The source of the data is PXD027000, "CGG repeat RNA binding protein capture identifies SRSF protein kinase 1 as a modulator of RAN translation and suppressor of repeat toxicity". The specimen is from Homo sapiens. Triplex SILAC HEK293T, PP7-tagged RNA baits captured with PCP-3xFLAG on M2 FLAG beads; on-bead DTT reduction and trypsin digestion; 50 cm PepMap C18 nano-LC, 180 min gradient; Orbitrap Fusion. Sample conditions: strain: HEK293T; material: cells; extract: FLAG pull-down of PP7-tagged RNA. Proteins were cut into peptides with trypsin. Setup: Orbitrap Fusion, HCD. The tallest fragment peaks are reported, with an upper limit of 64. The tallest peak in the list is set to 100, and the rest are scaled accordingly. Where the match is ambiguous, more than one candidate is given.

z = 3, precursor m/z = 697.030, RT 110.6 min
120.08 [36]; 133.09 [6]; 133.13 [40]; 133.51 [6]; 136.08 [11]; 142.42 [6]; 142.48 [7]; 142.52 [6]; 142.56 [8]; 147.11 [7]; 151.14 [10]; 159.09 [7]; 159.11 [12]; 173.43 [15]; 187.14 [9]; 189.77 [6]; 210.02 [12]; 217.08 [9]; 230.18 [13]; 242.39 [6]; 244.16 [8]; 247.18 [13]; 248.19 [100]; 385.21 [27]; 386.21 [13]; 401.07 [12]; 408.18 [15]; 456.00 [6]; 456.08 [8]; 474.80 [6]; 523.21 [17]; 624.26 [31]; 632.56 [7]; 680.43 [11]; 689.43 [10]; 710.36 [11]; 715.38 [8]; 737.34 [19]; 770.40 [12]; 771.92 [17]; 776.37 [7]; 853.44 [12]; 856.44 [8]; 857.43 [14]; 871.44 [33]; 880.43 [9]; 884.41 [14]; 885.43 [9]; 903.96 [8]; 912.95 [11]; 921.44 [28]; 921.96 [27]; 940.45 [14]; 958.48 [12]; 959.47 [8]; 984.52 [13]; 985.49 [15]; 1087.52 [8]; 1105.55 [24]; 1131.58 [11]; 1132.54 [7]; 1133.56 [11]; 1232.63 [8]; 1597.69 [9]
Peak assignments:
151.14,y1 +K[+4.0251]
248.19,y2 +P
770.40,y6
871.44,y7 +T
984.52,y8 +I
1131.58,y9 +F
1232.63,y10 +T
710.36,b6
857.43,b7 +F
958.48,b8 +T
1105.55,b9 +F
921.44,b15(2+)
133.13,y1-H2O
230.18,y2-H2O
853.44,y7-H2O
940.45,b8-H2O
408.18,internal DC[+57.0215]K[+4.0251]
523.21,internal DC[+57.0215]K[+4.0251]D
120.08,imm. F
136.08,imm. Y
Proposed peptide: K[+4.0251]IGDEYFTFITDC[+57.0215]K[+4.0251]DPK[+4.0251], probability 99%
Molecular formula: C94H129[2H]12N21O30S; Calculated mass: 2088.0627 Da; Matched intensity: 48%; Cleavages seen: 8 of 16; Organism: Homo sapiens; Order not shown by the fragments: K1-Y6, D12-D15